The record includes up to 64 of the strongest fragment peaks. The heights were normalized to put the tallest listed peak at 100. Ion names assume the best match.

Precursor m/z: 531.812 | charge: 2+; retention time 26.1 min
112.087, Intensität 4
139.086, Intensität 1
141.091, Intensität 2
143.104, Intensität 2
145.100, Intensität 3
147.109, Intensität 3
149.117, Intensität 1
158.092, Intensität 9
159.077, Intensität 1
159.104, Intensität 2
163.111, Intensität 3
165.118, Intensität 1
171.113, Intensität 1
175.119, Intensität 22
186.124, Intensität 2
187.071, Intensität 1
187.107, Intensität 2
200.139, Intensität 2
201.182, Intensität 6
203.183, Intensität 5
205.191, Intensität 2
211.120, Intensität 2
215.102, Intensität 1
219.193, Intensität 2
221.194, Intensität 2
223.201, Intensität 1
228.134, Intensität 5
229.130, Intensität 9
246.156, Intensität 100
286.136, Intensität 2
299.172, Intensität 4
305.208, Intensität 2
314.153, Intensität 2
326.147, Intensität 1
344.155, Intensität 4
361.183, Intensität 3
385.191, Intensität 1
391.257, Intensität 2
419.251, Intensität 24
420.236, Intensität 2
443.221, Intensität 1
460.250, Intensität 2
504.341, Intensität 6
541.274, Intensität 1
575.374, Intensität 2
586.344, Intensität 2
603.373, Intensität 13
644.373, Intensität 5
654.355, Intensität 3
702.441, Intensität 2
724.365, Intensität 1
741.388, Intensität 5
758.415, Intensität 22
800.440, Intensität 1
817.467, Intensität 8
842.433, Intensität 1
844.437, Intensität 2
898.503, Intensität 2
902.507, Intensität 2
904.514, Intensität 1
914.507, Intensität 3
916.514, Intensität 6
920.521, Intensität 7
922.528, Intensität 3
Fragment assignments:
175.119 → y1+ +R
246.156 → y2+ +A
361.183 → y3+ +D
460.250 → y4+ +V
644.373 → y6+ +LA
419.251 → b1+ +[+304.2054]-N
603.373 → b3+ +LA
702.441 → b4+ +V
817.467 → b5+ +D
158.092 → y1-NH3+
229.130 → y2-NH3+
344.155 → y3-NH3+
443.221 → y4-NH3+
586.344 → b3-NH3+
800.440 → b5-NH3+
391.257 → a1+
504.341 → a2+
575.374 → a3+
159.077 → int DA-CO
171.113 → int AV
187.071 → int DA
187.107 → int VD-CO
215.102 → int VD
112.087 → R-NH3 immonium
Candidate peptides:
- [+304.2054]-NLAVDAR | 95%
Modifications: an iTRAQ 8-plex tag on the N-terminus
Chemical formula: C38[13C]7H79N14[15N]O14
Theoretical neutral mass: 1061.6136 Da
Explained intensity: 65%
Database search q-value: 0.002

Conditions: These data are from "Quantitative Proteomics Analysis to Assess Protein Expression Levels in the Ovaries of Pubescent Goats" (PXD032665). This one is from Capra hircus. Experimental condition: strain: Anhui white goat; material: ovary; itraq mix: prepubertal and pubertal ovaries. The sample was digested using trypsin. Recorded on Q Exactive HF.